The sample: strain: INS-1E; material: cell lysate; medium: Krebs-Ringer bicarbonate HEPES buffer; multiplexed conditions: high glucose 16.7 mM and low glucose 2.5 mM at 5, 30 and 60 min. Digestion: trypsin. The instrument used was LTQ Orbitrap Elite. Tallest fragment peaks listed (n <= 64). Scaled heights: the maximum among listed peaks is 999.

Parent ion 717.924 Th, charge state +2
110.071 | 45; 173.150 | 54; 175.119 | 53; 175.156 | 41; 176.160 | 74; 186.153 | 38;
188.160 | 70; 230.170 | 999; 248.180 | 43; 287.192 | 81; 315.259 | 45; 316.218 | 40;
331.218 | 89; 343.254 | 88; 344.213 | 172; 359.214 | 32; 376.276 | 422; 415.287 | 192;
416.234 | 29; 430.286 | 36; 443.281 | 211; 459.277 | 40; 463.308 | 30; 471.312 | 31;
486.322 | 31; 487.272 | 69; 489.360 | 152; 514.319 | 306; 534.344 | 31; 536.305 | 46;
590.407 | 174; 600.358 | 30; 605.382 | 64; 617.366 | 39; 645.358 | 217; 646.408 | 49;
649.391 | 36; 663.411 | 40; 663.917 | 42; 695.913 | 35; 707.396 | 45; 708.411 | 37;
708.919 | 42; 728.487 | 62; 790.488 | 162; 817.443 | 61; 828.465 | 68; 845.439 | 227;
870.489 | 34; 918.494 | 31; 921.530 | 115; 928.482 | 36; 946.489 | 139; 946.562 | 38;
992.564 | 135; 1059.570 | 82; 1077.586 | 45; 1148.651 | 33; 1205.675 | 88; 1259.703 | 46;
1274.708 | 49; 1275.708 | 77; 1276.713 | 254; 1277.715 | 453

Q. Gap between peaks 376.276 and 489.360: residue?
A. Between the peaks lies a gap of 113.084, matching leucine or isoleucine (L/I), for which the residue mass is 113.084.

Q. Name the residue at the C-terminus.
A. K = lysine.

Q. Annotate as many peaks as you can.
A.
mz,ion
376.28,y1
489.36,y2
590.41,y3
790.49,y5
921.53,y6
992.56,y7
1148.65,y9
287.19,b1
344.21,b2
443.28,b3
514.32,b4
645.36,b5
845.44,b7
946.49,b8
1059.57,b9
928.48,b8-H2O
316.22,a2
415.29,a3
486.32,a4
617.37,a5
817.44,a7
918.49,a8
708.92,prec-H2O^2
230.17,cleaved tag

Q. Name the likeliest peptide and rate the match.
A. [+229.1629]-GGVAMAETLK[+229.1629], 99%